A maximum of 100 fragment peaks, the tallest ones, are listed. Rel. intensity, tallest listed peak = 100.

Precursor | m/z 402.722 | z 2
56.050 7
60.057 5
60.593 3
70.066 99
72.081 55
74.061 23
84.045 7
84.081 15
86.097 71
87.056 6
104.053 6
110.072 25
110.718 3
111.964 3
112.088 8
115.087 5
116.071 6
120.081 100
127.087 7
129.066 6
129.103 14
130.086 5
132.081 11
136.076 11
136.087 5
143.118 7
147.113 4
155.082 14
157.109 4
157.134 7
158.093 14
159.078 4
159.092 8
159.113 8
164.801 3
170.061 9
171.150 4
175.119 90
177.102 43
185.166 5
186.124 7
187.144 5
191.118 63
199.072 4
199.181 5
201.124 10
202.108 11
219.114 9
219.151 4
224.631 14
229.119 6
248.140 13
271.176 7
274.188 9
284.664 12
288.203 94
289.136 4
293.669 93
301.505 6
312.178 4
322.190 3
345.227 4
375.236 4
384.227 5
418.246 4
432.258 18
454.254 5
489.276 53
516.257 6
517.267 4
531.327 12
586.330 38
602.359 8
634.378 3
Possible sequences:
- AFPGSGLR, probability 99%
Modifications: none; Molecular formula: C36H57N11O10; Theoretical neutral mass: 803.4290 Da; Backbone bonds with an ion: 6 of 7; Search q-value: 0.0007; Measured neutral mass: 803.429 Da; Order taken from the database: A1-F2
Fragment assignments: imm. P at 70.07 | imm. L/I at 86.10 | imm. R-NH3 at 112.09 | imm. F at 120.08 | int(PG-CO) at 127.09 | int(PG) at 155.08 | y1-H2O at 157.11 | y1-NH3 at 158.09 | y1 at 175.12 | a2 at 191.12 | b2 at 219.11 | y2-NH3 at 271.18 | y6-H2O 2+ at 284.66 | y2 at 288.20 | y6 2+ at 293.67 | y3 at 345.23 | y4 at 432.26 | y5 at 489.28 | y6 at 586.33

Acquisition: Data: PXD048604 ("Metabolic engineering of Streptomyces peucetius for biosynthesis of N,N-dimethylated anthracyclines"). The sample was prepared from Streptomyces peucetius subsp. caesius. Digestion protease: trypsin. Instrument and fragmentation method: Q Exactive HF, HCD.